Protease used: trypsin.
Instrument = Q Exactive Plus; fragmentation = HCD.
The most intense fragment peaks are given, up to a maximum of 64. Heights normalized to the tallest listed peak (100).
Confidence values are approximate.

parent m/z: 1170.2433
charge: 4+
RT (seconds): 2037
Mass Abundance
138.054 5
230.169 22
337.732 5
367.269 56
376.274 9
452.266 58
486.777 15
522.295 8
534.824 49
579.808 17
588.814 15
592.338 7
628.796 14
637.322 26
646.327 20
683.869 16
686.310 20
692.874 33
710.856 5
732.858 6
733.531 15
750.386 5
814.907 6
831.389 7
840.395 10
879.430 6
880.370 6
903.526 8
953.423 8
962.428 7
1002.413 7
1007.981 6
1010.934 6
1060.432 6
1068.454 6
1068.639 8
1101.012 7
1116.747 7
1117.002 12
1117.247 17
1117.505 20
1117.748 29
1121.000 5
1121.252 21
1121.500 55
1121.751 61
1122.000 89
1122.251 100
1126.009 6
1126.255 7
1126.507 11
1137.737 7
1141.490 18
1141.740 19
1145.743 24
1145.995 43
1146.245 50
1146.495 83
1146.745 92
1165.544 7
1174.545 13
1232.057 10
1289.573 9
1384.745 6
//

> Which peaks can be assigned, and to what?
{"1146.495": "parent-H3PO4++++ M+3", "452.266": "b4++", "367.269": "y2++", "1146.245": "parent-H3PO4++++ M+2", "534.824": "y5++", "1145.995": "parent-H3PO4++++ M+1", "692.874": "y9++", "637.322": "b8-H3PO4++", "1145.743": "parent-H3PO4++++", "230.169": "tag ion", "686.310": "b8++", "579.808": "b7-H3PO4++", "683.869": "y9-H2O++", "486.777": "b5-H3PO4++", "733.531": "y2", "628.796": "b7++", "1174.545": "y17++", "1232.057": "y18++", "376.274": "y1", "903.526": "b4", "1068.639": "y5", "522.295": "b6-H3PO4++", "1101.012": "y16++", "1165.544": "y17-H2O++", "592.338": "y6++", "1002.413": "b14-H3PO4++", "814.907": "y11++", "1384.745": "y9", "1007.981": "y14++", "880.370": "b12-H3PO4++", "879.430": "y12++", "337.732": "b2++", "710.856": "b9-H3PO4++", "750.386": "y10++"}

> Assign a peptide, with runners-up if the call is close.
(tmt)-SK(tmt)NDS(ph)ADDFGS(ph)DEDNDFGEEQEEDGGSDYGDK(tmt)K(tmt)
Confidence: 99%